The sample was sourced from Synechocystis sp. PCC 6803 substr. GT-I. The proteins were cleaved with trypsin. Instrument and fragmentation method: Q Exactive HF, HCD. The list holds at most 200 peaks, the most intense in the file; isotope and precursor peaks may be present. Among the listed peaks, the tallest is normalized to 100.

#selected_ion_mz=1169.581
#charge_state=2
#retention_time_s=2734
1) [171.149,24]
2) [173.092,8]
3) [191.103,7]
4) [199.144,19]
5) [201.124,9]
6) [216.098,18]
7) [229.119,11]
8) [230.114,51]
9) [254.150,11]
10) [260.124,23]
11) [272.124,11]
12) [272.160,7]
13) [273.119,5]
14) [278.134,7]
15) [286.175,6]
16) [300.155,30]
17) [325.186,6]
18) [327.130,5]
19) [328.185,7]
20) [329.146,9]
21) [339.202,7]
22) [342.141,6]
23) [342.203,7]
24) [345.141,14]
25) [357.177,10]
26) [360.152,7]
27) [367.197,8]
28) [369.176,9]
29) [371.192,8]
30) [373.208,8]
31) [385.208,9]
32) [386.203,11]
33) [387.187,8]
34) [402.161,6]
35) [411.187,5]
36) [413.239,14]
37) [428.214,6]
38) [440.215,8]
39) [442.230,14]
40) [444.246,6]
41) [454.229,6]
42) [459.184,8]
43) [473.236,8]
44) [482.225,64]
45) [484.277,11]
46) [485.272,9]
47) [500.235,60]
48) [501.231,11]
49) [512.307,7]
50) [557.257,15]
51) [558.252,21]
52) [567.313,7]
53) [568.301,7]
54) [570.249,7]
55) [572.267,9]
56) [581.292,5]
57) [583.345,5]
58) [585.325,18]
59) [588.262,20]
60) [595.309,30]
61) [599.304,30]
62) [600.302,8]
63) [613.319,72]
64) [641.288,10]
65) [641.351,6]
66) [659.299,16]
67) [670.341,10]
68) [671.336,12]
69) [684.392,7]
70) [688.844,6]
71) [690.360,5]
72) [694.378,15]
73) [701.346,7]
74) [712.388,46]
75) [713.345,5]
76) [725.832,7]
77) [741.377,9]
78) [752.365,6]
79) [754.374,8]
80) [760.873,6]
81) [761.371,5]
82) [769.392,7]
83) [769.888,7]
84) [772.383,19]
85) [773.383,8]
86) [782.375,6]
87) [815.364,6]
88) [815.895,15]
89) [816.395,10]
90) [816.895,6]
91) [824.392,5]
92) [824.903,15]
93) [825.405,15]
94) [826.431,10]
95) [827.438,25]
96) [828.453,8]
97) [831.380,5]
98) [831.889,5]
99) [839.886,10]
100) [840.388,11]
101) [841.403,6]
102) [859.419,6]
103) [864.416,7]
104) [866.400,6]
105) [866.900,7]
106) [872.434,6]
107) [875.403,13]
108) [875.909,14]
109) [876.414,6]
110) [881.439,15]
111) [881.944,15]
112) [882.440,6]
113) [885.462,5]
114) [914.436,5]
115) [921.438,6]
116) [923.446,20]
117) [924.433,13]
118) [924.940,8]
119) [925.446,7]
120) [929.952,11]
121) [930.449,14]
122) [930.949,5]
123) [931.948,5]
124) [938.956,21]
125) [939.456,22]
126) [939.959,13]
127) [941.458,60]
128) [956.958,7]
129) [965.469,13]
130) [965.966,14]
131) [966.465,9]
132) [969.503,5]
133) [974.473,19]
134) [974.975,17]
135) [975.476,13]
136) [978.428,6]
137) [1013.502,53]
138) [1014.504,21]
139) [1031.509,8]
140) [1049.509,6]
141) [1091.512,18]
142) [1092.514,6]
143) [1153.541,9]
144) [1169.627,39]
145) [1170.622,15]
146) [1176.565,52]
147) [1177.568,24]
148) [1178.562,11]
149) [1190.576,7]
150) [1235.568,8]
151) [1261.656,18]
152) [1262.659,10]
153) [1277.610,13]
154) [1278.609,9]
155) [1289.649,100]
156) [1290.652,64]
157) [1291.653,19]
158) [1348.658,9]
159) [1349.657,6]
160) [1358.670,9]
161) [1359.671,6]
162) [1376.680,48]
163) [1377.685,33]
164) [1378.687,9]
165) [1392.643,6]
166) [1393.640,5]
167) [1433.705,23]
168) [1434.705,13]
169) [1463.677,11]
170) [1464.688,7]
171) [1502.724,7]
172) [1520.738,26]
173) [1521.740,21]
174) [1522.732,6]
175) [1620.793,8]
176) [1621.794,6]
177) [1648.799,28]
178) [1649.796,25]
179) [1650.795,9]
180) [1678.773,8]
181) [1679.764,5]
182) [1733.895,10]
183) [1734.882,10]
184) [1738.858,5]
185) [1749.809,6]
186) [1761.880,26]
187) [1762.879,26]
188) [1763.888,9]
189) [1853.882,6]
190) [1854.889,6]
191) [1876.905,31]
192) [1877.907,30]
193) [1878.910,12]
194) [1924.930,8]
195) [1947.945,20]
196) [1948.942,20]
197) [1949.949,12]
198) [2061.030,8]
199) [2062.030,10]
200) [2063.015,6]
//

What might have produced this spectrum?
VVSQADARGEYLSGSQLDALSAT
Assignment confidence: very high

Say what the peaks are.
171.15 = a2, 173.09 = y2-H2O, 191.10 = y2, 199.14 = b2, 254.15 = int ALS-H2O, 260.12 = y3-H2O, 272.16 = int ALS, 273.12 = int GSQ, 278.13 = y3, 286.18 = b3, 300.16 = int LDA, 357.18 = int QLD, 360.15 = int SGSQ, 373.21 = y4-H2O, 386.20 = int VSQA, 387.19 = int DALS, 402.16 = int SQAD, 413.24 = int LDAL, 428.21 = int QLDA, 444.25 = y5-H2O, 485.27 = b5, 671.34 = b7, 688.84 = b13²⁺, 752.37 = b15-NH3²⁺, 760.87 = b15²⁺, 761.37 = b15²⁺ M+1, 815.90 = b16-H2O²⁺, 816.40 = b16-H2O²⁺ M+1, 816.90 = b16-H2O²⁺ M+2, 824.90 = b16²⁺, 825.41 = b16²⁺ M+1, 827.44 = b8, 872.43 = b17-H2O²⁺, 881.44 = b17²⁺, 881.94 = b17²⁺ M+1, 882.44 = b17²⁺ M+2, 929.95 = b18-H2O²⁺, 930.45 = b18-NH3²⁺, 930.95 = b18-NH3²⁺ M+1, 938.96 = b18²⁺, 939.46 = b18²⁺ M+1, 939.96 = b18²⁺ M+2, 965.47 = b19-H2O²⁺, 965.97 = b19-H2O²⁺ M+1, 966.47 = b19-H2O²⁺ M+2, 974.47 = b19²⁺, 974.98 = b19²⁺ M+1, 975.48 = b19²⁺ M+2, 1013.50 = b10, 1014.50 = b10 M+1, 1031.51 = y11-H2O, 1049.51 = y11, 1176.57 = b11, 1177.57 = b11 M+1, 1178.56 = b11 M+2, 1261.66 = a12, 1262.66 = a12 M+1, 1289.65 = b12, 1290.65 = b12 M+1, 1291.65 = b12 M+2, 1358.67 = b13-H2O, 1359.67 = b13-H2O M+1, 1376.68 = b13, 1377.69 = b13 M+1, 1378.69 = b13 M+2, 1433.71 = b14, 1434.71 = b14 M+1, 1502.72 = b15-H2O, 1520.74 = b15, 1521.74 = b15 M+1, 1522.73 = b15 M+2, 1620.79 = a16, 1621.79 = a16 M+1, 1648.80 = b16, 1649.80 = b16 M+1, 1650.80 = b16 M+2, 1738.86 = y17, 1761.88 = b17, 1762.88 = b17 M+1, 1763.89 = b17 M+2, 1853.88 = y18, 1854.89 = y18 M+1, 1876.91 = b18, 1877.91 = b18 M+1, 1878.91 = b18 M+2, 1924.93 = y19, 1947.95 = b19, 1948.94 = b19 M+1, 1949.95 = b19 M+2, 2061.03 = b20, 2062.03 = b20 M+1

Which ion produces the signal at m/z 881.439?
Ion: b17²⁺. m/z: 881.439. Corresponds to the first 17 residues (VVSQADARGEYLSGSQL), charge 2+.